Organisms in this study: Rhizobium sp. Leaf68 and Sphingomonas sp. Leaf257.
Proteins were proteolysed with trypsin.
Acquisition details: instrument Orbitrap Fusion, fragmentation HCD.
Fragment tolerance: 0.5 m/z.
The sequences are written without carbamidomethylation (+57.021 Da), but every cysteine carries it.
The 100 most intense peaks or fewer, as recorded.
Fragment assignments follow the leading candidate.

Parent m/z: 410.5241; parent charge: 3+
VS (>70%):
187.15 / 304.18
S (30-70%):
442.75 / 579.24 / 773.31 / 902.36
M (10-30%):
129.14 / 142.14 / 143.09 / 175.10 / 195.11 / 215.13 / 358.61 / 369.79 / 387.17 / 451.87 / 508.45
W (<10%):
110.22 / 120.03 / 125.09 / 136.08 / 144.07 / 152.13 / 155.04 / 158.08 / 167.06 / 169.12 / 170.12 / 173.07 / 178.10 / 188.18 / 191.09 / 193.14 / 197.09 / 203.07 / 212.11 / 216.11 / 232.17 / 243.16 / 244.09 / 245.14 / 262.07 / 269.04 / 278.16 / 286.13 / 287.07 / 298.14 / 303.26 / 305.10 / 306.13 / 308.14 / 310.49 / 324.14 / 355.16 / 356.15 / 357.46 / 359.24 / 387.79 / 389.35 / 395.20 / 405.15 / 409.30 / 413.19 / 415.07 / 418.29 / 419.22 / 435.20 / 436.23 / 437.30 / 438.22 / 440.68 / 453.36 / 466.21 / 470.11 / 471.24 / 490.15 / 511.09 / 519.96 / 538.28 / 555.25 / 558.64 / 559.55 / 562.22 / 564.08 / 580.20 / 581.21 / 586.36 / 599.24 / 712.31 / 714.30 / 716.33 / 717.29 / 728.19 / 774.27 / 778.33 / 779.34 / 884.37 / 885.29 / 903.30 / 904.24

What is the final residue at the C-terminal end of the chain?
R = arginine.

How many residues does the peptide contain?
10 residues long.

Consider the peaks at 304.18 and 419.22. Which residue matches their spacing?
The interval measures 115.04 and matches aspartate (D), residue mass 115.03.

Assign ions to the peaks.
y1 +R (175.10), y2 +E (304.18), y3 +D (419.22), y4 +C (579.24), y5 +H (716.33), y5(2+) (358.61), y6 +G (773.31), y6(2+) (387.17), y7 +E (902.36), y7(2+) (451.87), y8(2+) +I (508.45), b2 +IT (215.13), y2-H2O (286.13), y7-H2O(2+) (442.75), a2 (187.15), y4 13C (580.20), y5 13C (717.29), y6 13C (774.27), y7 13C (903.30)

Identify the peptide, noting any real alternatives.
1) ITIEGHCDER (99%)

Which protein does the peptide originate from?
Peptidoglycan-associated lipoprotein (pal, A0A147JD15, Sphingomonas sanguinis), residues 102 to 111 (not unique: other genes encoding it, 1).